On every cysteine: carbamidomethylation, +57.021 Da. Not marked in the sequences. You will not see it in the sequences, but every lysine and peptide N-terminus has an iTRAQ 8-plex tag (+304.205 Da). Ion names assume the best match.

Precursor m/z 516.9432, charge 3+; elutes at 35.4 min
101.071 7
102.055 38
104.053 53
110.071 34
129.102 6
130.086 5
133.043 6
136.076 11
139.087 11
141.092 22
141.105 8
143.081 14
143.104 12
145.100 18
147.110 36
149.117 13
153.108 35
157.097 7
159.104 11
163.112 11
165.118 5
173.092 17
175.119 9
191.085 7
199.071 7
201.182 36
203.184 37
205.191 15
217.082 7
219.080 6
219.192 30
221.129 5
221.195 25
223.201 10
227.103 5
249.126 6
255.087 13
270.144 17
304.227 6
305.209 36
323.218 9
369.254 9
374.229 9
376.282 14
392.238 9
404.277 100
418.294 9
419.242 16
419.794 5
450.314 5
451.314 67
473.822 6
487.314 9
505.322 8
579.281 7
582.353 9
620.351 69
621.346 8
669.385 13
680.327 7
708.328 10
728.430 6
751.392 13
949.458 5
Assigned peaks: 451.314 y1, 582.353 y2, 669.385 y3, 404.277 b1, 505.322 b2, 620.351 b3, 751.392 b4, 487.314 b2-H2O, 949.458 b6-H2O, 376.282 a1, 102.055 E immonium, 104.053 M immonium, 305.209 whole tag
Rank 1: VTDMESMK (secure, 99%)
PTMs: only the fixed ones
Calculated mass: 1547.8149 Da
Precursor mass error: -4.6 ppm
Explained intensity: 40%

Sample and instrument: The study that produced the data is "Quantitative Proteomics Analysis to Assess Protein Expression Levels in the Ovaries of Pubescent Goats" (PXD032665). The sample was sourced from Capra hircus. Experimental condition: strain: Anhui white goat; material: ovary; itraq mix: prepubertal and pubertal ovaries. The proteins underwent trypsin digestion. The peptides were measured on Q Exactive HF.